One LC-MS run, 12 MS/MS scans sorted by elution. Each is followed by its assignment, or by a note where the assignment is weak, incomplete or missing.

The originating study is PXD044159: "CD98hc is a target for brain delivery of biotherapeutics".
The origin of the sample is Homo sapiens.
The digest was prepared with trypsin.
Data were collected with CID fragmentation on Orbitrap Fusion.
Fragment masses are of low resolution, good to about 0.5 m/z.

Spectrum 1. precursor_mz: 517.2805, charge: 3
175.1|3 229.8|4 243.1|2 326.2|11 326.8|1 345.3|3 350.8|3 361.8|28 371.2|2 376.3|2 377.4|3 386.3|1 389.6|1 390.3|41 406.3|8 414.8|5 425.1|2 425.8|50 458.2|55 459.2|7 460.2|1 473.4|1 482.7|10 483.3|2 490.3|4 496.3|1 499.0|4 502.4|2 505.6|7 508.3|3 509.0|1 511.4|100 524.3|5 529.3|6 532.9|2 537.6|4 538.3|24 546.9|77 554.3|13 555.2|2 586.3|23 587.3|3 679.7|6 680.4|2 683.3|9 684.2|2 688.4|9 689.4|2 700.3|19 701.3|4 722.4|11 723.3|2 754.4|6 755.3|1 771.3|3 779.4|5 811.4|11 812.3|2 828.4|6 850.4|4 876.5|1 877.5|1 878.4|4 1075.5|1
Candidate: (+229.16)-GPP(+15.99)GPAGANGAP(+15.99)GLR
Conf.: moderate
Precursor neutral mass: 1548.820 Da
Peak identities: 175.1 -> y1; 345.3 -> y3; 458.2 -> y4; 229.8 -> y4^2+; 529.3 -> y5; 586.3 -> y6; 700.3 -> y7; 350.8 -> y7^2+; 771.3 -> y8; 828.4 -> y9; 414.8 -> y9^2+; 499.0 -> y11^2+; 554.3 -> b4; 326.2 -> b5^2+; 722.4 -> b6; 361.8 -> b6^2+; 779.4 -> b7; 390.3 -> b7^2+; 850.4 -> b8; 425.8 -> b8^2+; 482.7 -> b9^2+; 546.9 -> b11^2+; 688.4 -> b14^2+; 683.3 -> y7-NH3; 754.4 -> y8-NH3; 811.4 -> y9-NH3; 459.2 -> y4 13C; 555.2 -> b4 13C; 587.3 -> y6 13C; 684.2 -> y7-NH3 13C; 701.3 -> y7 13C; 723.3 -> b6 13C; 755.3 -> y8-NH3 13C; 812.3 -> y9-NH3 13C

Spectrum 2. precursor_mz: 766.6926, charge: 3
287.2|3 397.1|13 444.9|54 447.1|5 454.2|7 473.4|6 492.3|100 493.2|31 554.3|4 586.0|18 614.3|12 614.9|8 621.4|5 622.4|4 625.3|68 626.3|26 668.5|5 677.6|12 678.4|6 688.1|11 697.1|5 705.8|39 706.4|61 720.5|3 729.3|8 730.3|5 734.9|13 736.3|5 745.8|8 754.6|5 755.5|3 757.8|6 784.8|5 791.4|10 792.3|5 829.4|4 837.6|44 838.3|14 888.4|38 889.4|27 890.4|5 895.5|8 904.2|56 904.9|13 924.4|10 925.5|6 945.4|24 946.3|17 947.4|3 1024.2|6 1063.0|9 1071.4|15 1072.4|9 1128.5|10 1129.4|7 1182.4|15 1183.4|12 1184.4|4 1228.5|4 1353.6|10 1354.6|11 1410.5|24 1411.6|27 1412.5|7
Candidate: (+229.16)-GPP(+15.99)GAP(+15.99)GEM(+15.99)GPQGPP(+15.99)GEP(+15.99)GFR
Conf.: moderate
Precursor neutral mass: 2297.056 Da
Peak identities: 492.3 -> y4; 621.4 -> y5; 791.4 -> y7; 888.4 -> y8; 444.9 -> y8^2+; 945.4 -> y9; 473.4 -> y9^2+; 586.0 -> y11^2+; 614.3 -> y12^2+; 688.1 -> y13^2+; 837.6 -> y16^2+; 287.2 -> b1; 554.3 -> b4; 625.3 -> b5; 924.4 -> b8; 1071.4 -> b9; 1128.5 -> b10; 1353.6 -> b12; 677.6 -> b12^2+; 1410.5 -> b13; 705.8 -> b13^2+; 754.6 -> b14^2+; 904.2 -> b17^2+; 668.5 -> b12-H2O^2+; 745.8 -> b14-H2O^2+ or b14-NH3^2+; 493.2 -> y4 13C; 626.3 -> b5 13C; 792.3 -> y7 13C; 889.4 -> y8 13C; 925.5 -> b8 13C; 946.3 -> y9 13C; 1072.4 -> b9 13C; 1129.4 -> b10 13C; 1354.6 -> b12 13C

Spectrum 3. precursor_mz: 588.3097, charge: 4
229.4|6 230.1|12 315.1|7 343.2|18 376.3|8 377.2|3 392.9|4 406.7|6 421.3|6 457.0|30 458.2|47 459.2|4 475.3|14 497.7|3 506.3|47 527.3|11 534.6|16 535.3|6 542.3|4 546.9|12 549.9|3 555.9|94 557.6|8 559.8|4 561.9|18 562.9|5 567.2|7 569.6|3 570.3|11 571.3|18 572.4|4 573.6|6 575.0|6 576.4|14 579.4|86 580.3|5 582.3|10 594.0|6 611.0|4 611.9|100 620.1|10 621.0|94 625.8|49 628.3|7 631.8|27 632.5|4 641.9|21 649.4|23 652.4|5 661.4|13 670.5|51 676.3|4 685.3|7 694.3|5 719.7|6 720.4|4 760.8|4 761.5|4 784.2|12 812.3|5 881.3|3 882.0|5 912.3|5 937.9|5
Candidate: (+229.16)-GEP(+15.99)GVVGAVGTAGPSGPSGLPGER
Conf.: very low
Precursor neutral mass: 2349.210 Da
Peak identities: 458.2 -> y4; 571.3 -> y5; 628.3 -> y6; 812.3 -> y8; 527.3 -> y11^2+; 555.9 -> y12^2+; 641.9 -> y14^2+; 670.5 -> y15^2+; 685.3 -> b5; 912.3 -> b8; 457.0 -> b8^2+; 506.3 -> b9^2+; 621.0 -> b12^2+; 649.4 -> b13^2+; 546.9 -> y12-H2O^2+; 582.3 -> y13-H2O^2+; 661.4 -> y15-H2O^2+; 611.9 -> b12-H2O^2+; 343.2 -> y3-H2O or b5^2+; 784.2 -> y18^2+ or b6; 459.2 -> y4 13C; 572.4 -> y5 13C

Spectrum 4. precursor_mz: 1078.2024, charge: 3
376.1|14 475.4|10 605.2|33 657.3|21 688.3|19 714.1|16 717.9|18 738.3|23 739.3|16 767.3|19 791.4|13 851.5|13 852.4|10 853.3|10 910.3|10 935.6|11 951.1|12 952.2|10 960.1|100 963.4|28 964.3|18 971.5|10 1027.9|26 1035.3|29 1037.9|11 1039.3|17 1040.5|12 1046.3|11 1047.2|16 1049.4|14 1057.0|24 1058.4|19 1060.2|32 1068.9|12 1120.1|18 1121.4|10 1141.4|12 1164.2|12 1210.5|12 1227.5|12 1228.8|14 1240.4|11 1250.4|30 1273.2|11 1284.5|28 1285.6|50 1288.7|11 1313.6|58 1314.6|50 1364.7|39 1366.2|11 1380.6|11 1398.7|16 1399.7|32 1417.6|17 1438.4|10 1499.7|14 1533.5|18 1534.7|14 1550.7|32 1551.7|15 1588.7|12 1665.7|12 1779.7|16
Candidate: (+229.16)-EEGSLSDTEADAVSGQLPDPTTNPSAGK(+229.16) at M+1
Conf.: low
Precursor neutral mass: 3231.585 Da (M+1 peak)
Peak identities: 376.1 -> y1; 688.3 -> y5; 1313.6 -> y11; 657.3 -> y11^2+; 714.1 -> y12^2+; 1027.9 -> y19^2+; 1533.5 -> b13; 960.1 -> b17^2+; 1364.7 -> b25^2+; 1399.7 -> b26^2+; 951.1 -> b17-H2O^2+; 1057.0 -> b19-H2O^2+; 1314.6 -> y11 13C; 1534.7 -> b13 13C

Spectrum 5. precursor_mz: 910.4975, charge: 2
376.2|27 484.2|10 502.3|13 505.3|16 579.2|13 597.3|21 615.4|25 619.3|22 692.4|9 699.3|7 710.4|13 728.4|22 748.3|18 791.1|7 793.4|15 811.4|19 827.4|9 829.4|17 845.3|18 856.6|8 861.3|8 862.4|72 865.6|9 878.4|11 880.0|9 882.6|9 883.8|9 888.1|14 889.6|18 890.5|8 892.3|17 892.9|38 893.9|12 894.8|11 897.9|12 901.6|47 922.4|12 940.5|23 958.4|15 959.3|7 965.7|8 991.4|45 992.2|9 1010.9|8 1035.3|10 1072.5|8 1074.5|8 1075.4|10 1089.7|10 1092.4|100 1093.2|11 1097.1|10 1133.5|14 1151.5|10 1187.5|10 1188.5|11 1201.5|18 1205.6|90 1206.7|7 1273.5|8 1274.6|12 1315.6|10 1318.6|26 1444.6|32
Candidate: TSSLLILTENENEK(+229.16)
Conf.: very high
Share of listed intensity explained: 66% | Source protein: Serine/threonine-protein kinase MRCK beta (CDC42BPB, Q9Y5S2) | Precursor neutral mass: 1818.980 Da
Peak identities: 376.2 -> y1; 505.3 -> y2; 619.3 -> y3; 748.3 -> y4; 862.4 -> y5; 991.4 -> y6; 1092.4 -> y7; 1205.6 -> y8; 1318.6 -> y9; 502.3 -> b5; 615.4 -> b6; 728.4 -> b7; 829.4 -> b8; 958.4 -> b9; 1072.5 -> b10; 1201.5 -> b11; 1315.6 -> b12; 1444.6 -> b13; 845.3 -> y5-NH3; 1074.5 -> y7-H2O; 1188.5 -> y8-NH3; 484.2 -> b5-H2O; 597.3 -> b6-H2O; 710.4 -> b7-H2O; 811.4 -> b8-H2O; 940.5 -> b9-H2O; 901.6 -> p-H2O^2+; 959.3 -> b9 13C; 1206.7 -> y8 13C

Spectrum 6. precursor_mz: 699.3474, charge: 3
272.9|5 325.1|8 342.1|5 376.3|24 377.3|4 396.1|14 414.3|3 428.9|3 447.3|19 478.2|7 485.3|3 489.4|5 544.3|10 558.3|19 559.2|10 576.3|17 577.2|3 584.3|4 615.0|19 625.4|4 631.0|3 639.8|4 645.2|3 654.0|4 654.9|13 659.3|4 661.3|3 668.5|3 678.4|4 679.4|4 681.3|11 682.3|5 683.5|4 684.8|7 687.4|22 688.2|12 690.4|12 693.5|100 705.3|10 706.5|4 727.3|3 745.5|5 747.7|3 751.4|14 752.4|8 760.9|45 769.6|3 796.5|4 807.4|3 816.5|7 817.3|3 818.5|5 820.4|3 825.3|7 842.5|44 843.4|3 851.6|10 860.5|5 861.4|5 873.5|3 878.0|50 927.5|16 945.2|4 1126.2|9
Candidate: QNVAYEYLC(+57.02)HLEEAK(+229.16)
Conf.: very high
Share of listed intensity explained: 61% | Source protein: Ras GTPase-activating-like protein IQGAP1 (IQGAP1, P46940) | Precursor neutral mass: 2095.020 Da
Peak identities: 376.3 -> y1; 447.3 -> y2; 818.5 -> y5; 478.2 -> y6^2+; 615.0 -> y8^2+; 842.5 -> y11^2+; 878.0 -> y12^2+; 927.5 -> y13^2+; 342.1 -> b3; 639.8 -> b10^2+; 825.3 -> b13^2+; 325.1 -> b3-NH3; 396.1 -> b4-NH3; 558.3 -> y7^2+ or y3-H2O; 576.3 -> y3 or b5; 705.3 -> b6 or y4; 760.9 -> b12^2+ or y10^2+; 693.5 -> p-H2O^3+; 377.3 -> y1 13C

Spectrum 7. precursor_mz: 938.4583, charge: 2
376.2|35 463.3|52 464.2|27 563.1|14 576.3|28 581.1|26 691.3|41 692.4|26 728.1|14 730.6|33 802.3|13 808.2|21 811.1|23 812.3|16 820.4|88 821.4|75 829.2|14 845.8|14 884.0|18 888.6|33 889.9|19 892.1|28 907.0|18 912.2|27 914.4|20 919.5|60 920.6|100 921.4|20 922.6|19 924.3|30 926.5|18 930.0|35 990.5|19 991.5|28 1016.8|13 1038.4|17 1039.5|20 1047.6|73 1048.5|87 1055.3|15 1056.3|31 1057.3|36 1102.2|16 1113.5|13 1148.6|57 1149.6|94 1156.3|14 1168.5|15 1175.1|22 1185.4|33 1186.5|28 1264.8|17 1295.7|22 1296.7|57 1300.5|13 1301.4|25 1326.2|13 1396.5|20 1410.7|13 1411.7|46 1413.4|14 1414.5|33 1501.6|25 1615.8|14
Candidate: TC(+57.02)GFDFTGAVEDISK(+229.16)
Conf.: very high
Share of listed intensity explained: 36% | Source protein: Aspartate aminotransferase, mitochondrial (GOT2, P00505) | Precursor neutral mass: 1874.902 Da
Peak identities: 376.2 -> y1; 463.3 -> y2; 576.3 -> y3; 691.3 -> y4; 820.4 -> y5; 919.5 -> y6; 990.5 -> y7; 1047.6 -> y8; 1148.6 -> y9; 1295.7 -> y10; 1410.7 -> y11; 581.1 -> b5; 728.1 -> b6; 829.2 -> b7; 1056.3 -> b10; 1185.4 -> b11; 1300.5 -> b12; 1413.4 -> b13; 802.3 -> y5-H2O; 563.1 -> b5-H2O; 1038.4 -> b10-H2O; 1186.5 -> b11 13C

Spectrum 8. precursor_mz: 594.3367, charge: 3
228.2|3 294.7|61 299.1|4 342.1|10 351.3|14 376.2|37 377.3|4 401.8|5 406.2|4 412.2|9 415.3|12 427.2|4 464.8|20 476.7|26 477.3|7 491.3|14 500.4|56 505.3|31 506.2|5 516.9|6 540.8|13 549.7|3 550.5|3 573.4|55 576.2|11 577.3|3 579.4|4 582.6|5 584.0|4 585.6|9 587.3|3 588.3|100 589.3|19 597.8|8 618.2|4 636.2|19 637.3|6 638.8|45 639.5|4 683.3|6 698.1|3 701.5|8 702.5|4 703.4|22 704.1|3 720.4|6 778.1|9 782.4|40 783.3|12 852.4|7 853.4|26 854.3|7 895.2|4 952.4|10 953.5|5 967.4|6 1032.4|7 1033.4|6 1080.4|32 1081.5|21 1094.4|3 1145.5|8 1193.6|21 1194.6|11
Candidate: LLDPEDVAVQLPDK(+229.16)
Conf.: very high
Share of listed intensity explained: 68% | Source protein: Utrophin (UTRN, P46939) | Precursor neutral mass: 1779.988 Da
Peak identities: 376.2 -> y1; 491.3 -> y2; 588.3 -> y3; 294.7 -> y3^2+; 701.5 -> y4; 351.3 -> y4^2+; 415.3 -> y5^2+; 464.8 -> y6^2+; 500.4 -> y7^2+; 549.7 -> y8^2+; 720.4 -> y11^2+; 778.1 -> y12^2+; 342.1 -> b3; 683.3 -> b6; 782.4 -> b7; 853.4 -> b8; 427.2 -> b8^2+; 952.4 -> b9; 476.7 -> b9^2+; 1080.4 -> b10; 1193.6 -> b11; 703.4 -> b13^2+; 540.8 -> b10^2+ or y8-H2O^2+; 377.3 -> y1 13C; 589.3 -> y3 13C; 702.5 -> y4 13C; 783.3 -> b7 13C; 854.3 -> b8 13C; 953.5 -> b9 13C; 1081.5 -> b10 13C; 1194.6 -> b11 13C

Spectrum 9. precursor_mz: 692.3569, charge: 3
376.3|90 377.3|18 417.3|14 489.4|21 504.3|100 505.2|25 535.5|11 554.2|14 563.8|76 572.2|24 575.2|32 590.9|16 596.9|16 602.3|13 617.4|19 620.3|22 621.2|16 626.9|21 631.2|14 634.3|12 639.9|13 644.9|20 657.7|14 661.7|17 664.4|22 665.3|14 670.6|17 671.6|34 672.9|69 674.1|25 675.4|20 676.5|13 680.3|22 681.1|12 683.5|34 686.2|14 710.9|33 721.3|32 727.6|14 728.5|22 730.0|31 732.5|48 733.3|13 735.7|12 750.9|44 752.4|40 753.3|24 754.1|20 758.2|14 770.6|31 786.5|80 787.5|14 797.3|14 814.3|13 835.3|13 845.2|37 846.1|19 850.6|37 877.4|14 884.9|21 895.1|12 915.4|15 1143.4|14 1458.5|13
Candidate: AENTGVELDDVWELQK(+229.16)
Conf.: high
Share of listed intensity explained: 35% | Source protein: Spectrin alpha chain, erythrocytic 1 (SPTA1, P02549) | Precursor neutral mass: 2074.049 Da
Peak identities: 376.3 -> y1; 504.3 -> y2; 617.4 -> y3; 631.2 -> y8^2+; 752.4 -> y10^2+; 814.3 -> b8; 1143.4 -> b11; 1458.5 -> b13; 730.0 -> b13^2+; 786.5 -> b14^2+; 850.6 -> b15^2+; 728.5 -> y4-H2O; 915.4 -> y5-NH3; 554.2 -> b6-H2O; 572.2 -> b6 or b11^2+; 377.3 -> y1 13C; 505.2 -> y2 13C

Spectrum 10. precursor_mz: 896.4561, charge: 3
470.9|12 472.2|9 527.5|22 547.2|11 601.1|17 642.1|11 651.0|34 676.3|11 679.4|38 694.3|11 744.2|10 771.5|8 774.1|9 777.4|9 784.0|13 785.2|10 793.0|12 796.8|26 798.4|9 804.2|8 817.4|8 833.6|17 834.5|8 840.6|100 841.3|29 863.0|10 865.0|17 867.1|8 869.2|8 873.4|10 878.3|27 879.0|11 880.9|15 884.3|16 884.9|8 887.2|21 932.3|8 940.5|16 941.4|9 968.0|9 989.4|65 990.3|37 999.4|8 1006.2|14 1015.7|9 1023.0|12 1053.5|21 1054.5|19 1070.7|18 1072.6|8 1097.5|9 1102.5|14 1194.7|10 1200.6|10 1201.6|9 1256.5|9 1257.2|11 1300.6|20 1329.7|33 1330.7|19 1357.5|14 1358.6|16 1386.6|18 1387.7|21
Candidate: (+229.16)-ELPGSQVIFEGPTLGQQEDQER at M+1
Conf.: very high
Share of listed intensity explained: 58% | Source protein: Na(+)/citrate cotransporter (SLC13A5, Q86YT5) | Precursor neutral mass: 2686.346 Da (M+1 peak)
Peak identities: 547.2 -> y4; 676.3 -> y5; 804.2 -> y6; 932.3 -> y7; 989.4 -> y8; 1102.5 -> y9; 1300.6 -> y11; 651.0 -> y11^2+; 1357.5 -> y12; 679.4 -> y12^2+; 817.4 -> y14^2+; 472.2 -> b2; 940.5 -> b7; 1053.5 -> b8; 1200.6 -> b9; 1329.7 -> b10; 1386.6 -> b11; 694.3 -> b11^2+; 793.0 -> b13^2+; 878.3 -> b15^2+; 1006.2 -> b17^2+; 1070.7 -> b18^2+; 1256.5 -> b21^2+; 784.0 -> b13-H2O^2+; 840.6 -> b14-H2O^2+; 869.2 -> b15-H2O^2+; 941.4 -> b7 13C; 990.3 -> y8 13C; 1201.6 -> b9 13C; 1330.7 -> b10 13C

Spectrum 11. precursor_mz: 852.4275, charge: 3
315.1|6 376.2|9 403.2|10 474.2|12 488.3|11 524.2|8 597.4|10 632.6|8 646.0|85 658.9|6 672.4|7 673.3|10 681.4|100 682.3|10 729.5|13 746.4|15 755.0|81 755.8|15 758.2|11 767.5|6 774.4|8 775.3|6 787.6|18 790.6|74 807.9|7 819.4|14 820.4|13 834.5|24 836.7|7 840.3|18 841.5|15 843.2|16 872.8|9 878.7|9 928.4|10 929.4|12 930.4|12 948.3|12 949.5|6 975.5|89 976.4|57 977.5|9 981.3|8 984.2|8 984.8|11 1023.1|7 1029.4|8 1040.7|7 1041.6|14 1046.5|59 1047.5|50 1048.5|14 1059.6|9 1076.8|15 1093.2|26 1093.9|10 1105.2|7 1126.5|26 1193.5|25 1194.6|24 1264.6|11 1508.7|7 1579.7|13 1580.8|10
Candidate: (+229.16)-DM(+15.99)DLVEVNEAFAPQYLAVER at M+1
Conf.: high
Share of listed intensity explained: 63% | Source protein: 3-ketoacyl-CoA thiolase, mitochondrial (ACAA2, P42765) | Precursor neutral mass: 2554.261 Da (M+1 peak)
Peak identities: 403.2 -> y3; 474.2 -> y4; 975.5 -> y8; 488.3 -> y8^2+; 1046.5 -> y9; 1193.5 -> y10; 597.4 -> y10^2+; 1264.6 -> y11; 632.6 -> y11^2+; 819.4 -> b5; 948.3 -> b6; 646.0 -> b9^2+; 681.4 -> b10^2+; 1508.7 -> b11; 755.0 -> b11^2+; 1579.7 -> b12; 790.6 -> b12^2+; 984.8 -> b15^2+; 1076.8 -> b17^2+; 1126.5 -> b18^2+; 1023.1 -> y18-H2O^2+; 672.4 -> b10-H2O^2+; 1029.4 -> b7-H2O or y9-NH3; 976.4 -> y8 13C; 1194.6 -> y10 13C; 1580.8 -> b12 13C

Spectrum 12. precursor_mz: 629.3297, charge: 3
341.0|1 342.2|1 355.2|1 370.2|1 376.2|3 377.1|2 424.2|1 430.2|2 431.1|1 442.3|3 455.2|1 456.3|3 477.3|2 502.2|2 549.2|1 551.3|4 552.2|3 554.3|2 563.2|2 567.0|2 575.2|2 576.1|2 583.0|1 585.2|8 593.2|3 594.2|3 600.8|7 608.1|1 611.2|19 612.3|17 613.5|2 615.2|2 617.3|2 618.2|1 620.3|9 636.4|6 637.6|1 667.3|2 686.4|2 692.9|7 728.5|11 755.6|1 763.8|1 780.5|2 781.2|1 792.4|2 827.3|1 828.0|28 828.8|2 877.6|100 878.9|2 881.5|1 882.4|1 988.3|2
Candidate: (+229.16)-NEEDAAELVALAQAVN
Conf.: high
Share of listed intensity explained: 61% | Source protein: Ubiquitin-like modifier-activating enzyme 1 (UBA1, P22314) | Precursor neutral mass: 1884.967 Da | Termini: one end was not made by the enzyme
Peak identities: 502.2 -> y5; 615.2 -> y6; 551.3 -> b8^2+; 600.8 -> b9^2+; 636.4 -> b10^2+; 692.9 -> b11^2+; 728.5 -> b12^2+; 828.0 -> b14^2+; 877.6 -> b15^2+; 456.3 -> b2-NH3; 585.2 -> b3-NH3